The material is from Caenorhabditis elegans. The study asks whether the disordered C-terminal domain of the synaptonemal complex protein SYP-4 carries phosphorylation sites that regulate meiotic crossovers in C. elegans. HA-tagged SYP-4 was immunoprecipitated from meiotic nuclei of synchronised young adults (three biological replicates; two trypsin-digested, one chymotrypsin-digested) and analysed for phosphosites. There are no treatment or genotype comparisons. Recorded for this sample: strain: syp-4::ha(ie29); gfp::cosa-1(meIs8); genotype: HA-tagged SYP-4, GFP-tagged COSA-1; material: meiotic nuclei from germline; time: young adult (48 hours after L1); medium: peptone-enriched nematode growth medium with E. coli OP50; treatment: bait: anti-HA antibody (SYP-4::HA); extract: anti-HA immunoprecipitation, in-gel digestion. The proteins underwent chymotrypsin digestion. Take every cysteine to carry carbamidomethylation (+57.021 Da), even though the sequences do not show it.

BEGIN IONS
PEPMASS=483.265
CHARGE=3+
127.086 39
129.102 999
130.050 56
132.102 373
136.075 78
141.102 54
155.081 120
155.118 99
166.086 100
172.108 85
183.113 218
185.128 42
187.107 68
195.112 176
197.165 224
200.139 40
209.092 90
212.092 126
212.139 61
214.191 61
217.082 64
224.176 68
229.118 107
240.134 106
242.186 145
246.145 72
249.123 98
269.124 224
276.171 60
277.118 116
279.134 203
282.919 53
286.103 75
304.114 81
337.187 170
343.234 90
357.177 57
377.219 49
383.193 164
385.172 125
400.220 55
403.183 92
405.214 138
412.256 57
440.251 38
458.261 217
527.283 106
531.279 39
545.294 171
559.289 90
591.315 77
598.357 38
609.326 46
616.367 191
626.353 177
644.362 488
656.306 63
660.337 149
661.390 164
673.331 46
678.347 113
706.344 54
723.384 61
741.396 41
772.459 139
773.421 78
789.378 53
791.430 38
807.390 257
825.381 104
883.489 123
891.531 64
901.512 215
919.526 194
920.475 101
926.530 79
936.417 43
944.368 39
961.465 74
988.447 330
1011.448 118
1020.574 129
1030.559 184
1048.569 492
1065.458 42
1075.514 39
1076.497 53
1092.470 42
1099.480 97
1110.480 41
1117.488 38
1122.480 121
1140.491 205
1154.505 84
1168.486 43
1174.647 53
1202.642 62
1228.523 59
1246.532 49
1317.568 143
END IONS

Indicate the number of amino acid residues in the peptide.
Peptide length = 13 residues.

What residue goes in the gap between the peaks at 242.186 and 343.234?
Observed difference: 101.048. Matching residue: threonine (T). Residue mass: 101.048.

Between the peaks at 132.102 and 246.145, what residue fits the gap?
Difference 114.043, in line with asparagine (N) (residue mass 114.043).

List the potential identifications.
KITDSVKFEPGNL - very strong, 99%

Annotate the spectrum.
b9 = 1048.569 | b6 = 644.362 | y1 = 132.102 | int PGN = 269.124 | b4 = 458.261 | b8-H2O = 901.512 | b8 = 919.526 | a6 = 616.367 | b9-H2O = 1030.559 | b6-H2O = 626.353 | b5 = 545.294 | y4-NH3 = 383.193 | b2 = 242.186 | b7 = 772.459 | int KFE = 405.214 | a9 = 1020.574 | y2-NH3 = 229.118 | b5-H2O = 527.283 | int TDSV = 403.183 | b3 = 343.234 | int TDS = 304.114 | int TDS-H2O = 286.103 | y2 = 246.145 | b2-H2O = 224.176 | a8 = 891.531 | b11 = 1202.642 | a2 = 214.191 | y4 = 400.220 | a11 = 1174.647 | b4-H2O = 440.251

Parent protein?
Small ribosomal subunit protein eS4 (rps-4, Q9N3X2), residues 167 to 179.

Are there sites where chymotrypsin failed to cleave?
1 missed, following F8.

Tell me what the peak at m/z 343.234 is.
mz=343.234; ion=b3; description=the first 3 residues (KIT), charge 1+

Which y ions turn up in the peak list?
y1, y2 and y4.